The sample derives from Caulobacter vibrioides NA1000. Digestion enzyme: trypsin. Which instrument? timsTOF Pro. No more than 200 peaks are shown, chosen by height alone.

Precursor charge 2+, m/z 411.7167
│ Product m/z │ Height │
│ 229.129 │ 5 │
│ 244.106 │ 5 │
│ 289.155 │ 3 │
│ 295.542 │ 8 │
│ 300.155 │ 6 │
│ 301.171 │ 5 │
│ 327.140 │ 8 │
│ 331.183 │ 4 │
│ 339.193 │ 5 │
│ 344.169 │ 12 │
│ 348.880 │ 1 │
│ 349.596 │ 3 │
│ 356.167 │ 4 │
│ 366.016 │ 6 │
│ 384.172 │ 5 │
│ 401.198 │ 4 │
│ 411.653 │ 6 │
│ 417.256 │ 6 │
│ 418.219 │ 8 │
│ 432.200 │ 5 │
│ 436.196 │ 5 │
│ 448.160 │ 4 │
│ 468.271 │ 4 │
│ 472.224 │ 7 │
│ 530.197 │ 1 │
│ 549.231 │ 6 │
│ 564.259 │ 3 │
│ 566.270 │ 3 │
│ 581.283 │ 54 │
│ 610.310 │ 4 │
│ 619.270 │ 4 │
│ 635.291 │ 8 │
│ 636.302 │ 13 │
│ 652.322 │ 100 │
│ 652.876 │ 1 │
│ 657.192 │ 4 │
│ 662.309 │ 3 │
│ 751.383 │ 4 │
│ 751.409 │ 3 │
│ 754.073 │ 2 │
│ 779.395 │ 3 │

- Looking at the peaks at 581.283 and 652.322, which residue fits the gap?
  The spacing comes out at 71.039. That corresponds to alanine (A), residue mass 71.037.

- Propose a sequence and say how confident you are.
  1. AVAYGWR (confidence 0.99)

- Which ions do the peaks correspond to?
  418.219 y3, 581.283 y4, 652.322 y5, 751.383 y6, 344.169 y2-NH3, 401.198 y3-NH3, 564.259 y4-NH3, 635.291 y5-NH3, 244.106 int(GW)